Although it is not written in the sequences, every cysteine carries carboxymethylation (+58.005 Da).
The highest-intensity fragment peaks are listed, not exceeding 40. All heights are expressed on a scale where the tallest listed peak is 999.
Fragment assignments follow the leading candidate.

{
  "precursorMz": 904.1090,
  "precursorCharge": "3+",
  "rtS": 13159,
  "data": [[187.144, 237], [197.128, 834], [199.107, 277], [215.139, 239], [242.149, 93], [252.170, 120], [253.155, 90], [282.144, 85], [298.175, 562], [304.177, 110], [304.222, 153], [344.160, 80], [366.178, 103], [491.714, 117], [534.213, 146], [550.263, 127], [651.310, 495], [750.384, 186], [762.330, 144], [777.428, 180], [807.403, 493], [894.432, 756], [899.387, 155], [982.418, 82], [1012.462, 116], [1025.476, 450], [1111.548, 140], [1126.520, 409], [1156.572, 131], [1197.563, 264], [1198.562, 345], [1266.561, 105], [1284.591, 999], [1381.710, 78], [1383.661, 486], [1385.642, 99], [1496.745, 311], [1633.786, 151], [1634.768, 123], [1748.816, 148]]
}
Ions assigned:
mz,ion
550.26,y4
651.31,y5
750.38,y6
807.40,y7
894.43,y8
1025.48,y9
1126.52,y10
1197.56,y11
1284.59,y12
1383.66,y13
1496.75,y14
1633.79,y15
1748.82,y16
215.14,b2
1266.56,y12-H2O
197.13,b2-H2O
298.18,b3-H2O
187.14,a2
199.11,internal TP
366.18,internal LN[Deamidated]H
1198.56,y11 M+1
Call: LTTPTYGDLN[Deamidated]HLVSATMSGVTTCLR 0.65 or LTTPTYGDLNHLVSATMSGVTTCLR selected as M+1 0.25
Neutral mass: 2709.305 Da

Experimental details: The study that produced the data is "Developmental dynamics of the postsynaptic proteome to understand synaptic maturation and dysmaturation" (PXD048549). The study covers Callithrix jacchus and Mus musculus. Experimental condition: health: normal; time: adult; extract: postsynaptic density fraction. Enzyme used for proteolysis: trypsin. Fragmentation was carried out by HCD, with Q Exactive HF-X as the instrument.